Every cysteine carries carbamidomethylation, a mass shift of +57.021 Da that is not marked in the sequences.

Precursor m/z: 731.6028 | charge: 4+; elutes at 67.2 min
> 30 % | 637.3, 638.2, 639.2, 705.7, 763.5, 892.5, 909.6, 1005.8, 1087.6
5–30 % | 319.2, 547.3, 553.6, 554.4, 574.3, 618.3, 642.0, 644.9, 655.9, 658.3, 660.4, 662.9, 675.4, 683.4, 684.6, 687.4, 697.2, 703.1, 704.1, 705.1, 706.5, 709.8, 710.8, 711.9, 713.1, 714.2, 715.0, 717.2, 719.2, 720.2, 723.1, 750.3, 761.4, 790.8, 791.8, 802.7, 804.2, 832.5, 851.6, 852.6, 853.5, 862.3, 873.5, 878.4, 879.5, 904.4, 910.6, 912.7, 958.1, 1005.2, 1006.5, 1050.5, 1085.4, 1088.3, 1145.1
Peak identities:
ion	m/z
y5	637.3
y6 +L	750.3
y7 +Q	878.4
b14++	802.7
b16++ +VD	909.6
b17++ +P	958.1
b19++ +MQ	1087.6
y5 13C	638.2
Candidates, best first:
#1 VIESISPDGHEYIYVDPMQLPYDSR: 0.90
Monoisotopic mass: 2922.3746 Da; Share of listed intensity explained: 22%; Protein match: Platelet-derived growth factor receptor alpha (Pdgfra, P26618); Organism: Mus musculus; Neutral mass: 2922.382 Da

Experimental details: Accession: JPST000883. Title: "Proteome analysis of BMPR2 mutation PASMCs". The sample material stems from Mus musculus. Experimental condition: material: pulmonary artery smooth muscle cells; genotype: BMPR2 mutant, PERK conditional knockout; treatment: hypoxia. The protein sample was treated with trypsin for digestion. Acquired on Orbitrap Fusion ETD. The fragment scans are low resolution (about ±0.5 m/z).